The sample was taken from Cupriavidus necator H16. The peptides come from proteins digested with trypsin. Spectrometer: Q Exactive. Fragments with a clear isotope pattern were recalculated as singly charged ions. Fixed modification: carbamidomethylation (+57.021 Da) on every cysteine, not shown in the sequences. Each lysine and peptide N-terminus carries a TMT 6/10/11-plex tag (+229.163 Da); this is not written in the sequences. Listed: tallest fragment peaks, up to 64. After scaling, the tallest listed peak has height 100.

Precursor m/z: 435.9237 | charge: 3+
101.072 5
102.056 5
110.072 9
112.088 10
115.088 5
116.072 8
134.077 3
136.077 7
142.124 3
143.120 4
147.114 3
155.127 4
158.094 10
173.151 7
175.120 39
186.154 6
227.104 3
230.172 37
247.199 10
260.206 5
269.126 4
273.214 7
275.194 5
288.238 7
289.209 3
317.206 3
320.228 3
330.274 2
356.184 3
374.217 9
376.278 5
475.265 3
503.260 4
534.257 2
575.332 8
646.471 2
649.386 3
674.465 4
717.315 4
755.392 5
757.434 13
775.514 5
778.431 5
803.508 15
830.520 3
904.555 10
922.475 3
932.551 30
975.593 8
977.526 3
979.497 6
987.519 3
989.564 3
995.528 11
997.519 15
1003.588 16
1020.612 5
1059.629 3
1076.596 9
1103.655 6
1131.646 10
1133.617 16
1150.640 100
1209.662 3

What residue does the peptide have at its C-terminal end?
R (arginine).

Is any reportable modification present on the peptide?
No, none to report.

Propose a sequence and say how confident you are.
SKEEAQR
Conf.: 98%

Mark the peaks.
175.120 = y1; 374.217 = y3; 503.260 = y4; 989.564 = y6; 317.206 = b1; 674.465 = b2; 803.508 = b3; 932.551 = b4; 1003.588 = b5; 1131.646 = b6; 158.094 = y1-NH3; 289.209 = a1; 646.471 = a2; 775.514 = a3; 904.555 = a4; 975.593 = a5; 1103.655 = a6; 101.072 = Imm-Q; 102.056 = Imm-E; 112.088 = Imm-R-NH3; 230.172 = cleaved tag

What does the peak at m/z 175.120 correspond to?
m/z 175.120, ion y1, the last residue (R), charge 1+.

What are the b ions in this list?
b1, b2, b3, b4, b5 and b6.

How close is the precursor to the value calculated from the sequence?
The expected m/z is 435.9224, making the error +3.0 ppm.

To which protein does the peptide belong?
Aminotransferase (tyrB1, Q0KCH9), residues 266 to 272.